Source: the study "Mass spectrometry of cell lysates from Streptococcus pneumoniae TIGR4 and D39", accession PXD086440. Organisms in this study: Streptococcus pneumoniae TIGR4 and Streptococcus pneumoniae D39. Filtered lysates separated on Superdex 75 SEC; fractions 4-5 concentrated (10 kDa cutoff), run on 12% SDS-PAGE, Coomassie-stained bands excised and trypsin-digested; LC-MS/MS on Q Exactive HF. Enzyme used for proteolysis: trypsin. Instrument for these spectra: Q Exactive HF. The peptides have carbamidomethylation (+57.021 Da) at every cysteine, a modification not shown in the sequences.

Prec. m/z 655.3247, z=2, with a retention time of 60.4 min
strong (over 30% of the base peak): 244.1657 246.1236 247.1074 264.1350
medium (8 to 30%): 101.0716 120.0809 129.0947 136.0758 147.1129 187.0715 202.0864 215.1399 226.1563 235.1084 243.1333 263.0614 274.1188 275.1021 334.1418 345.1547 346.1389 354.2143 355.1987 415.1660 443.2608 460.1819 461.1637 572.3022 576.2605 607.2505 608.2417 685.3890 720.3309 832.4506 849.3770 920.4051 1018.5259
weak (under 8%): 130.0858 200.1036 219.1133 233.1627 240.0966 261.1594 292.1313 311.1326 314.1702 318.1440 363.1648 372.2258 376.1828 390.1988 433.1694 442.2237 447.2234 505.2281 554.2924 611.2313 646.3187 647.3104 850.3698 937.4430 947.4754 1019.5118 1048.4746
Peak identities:
* 147.1129 = y1 +K
* 244.1657 = y2 +P
* 372.2258 = y3 +Q
* 443.2608 = y4 +A
* 572.3022 = y5 +E
* 685.3890 = y6 +L
* 832.4506 = y7 +F
* 947.4754 = y8 +D
* 1018.5259 = y9 +A
* 292.1313 = b2 +QY
* 363.1648 = b3 +A
* 130.0858 = y1-NH3
* 226.1563 = y2-H2O
* 354.2143 = y3-H2O
* 355.1987 = y3-NH3
* 554.2924 = y5-H2O
* 274.1188 = b2-H2O
* 275.1021 = b2-NH3
* 345.1547 = b3-H2O
* 346.1389 = b3-NH3
* 460.1819 = b4-H2O
* 461.1637 = b4-NH3
* 607.2505 = b5-H2O
* 608.2417 = b5-NH3
* 720.3309 = b6-H2O
* 849.3770 = b7-H2O
* 850.3698 = b7-NH3
* 920.4051 = b8-H2O
* 1048.4746 = b9-H2O
* 101.0716 = a1
* 264.1350 = a2
* 646.3187 = prec-H2O²⁺
* 187.0715 = int(AD)
* 200.1036 = int(AQ)
* 215.1399 = int(LE-CO)
* 233.1627 = int(FL-CO)
* 235.1084 = int(YA)
* 243.1333 = int(LE)
* 261.1594 = int(FL)
* 314.1702 = int(LEA)
* 334.1418 = int(ADF)
* 447.2234 = int(ADFL)
* 505.2281 = int(DFLE)
* 120.0809 = immonium F
* 136.0758 = immonium Y
Top candidate: QYADFLEAQPK 99%
Mods: none | Molecular formula: C60H88N14O19 | Calculated monoisotopic mass: 1308.6350 Da | Error: -0.1 ppm | Share of listed intensity explained: 75% | Bond coverage: 9 of 10 | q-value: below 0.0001 | Protein's organism: Streptococcus pneumoniae | Observed mass: 1308.635 Da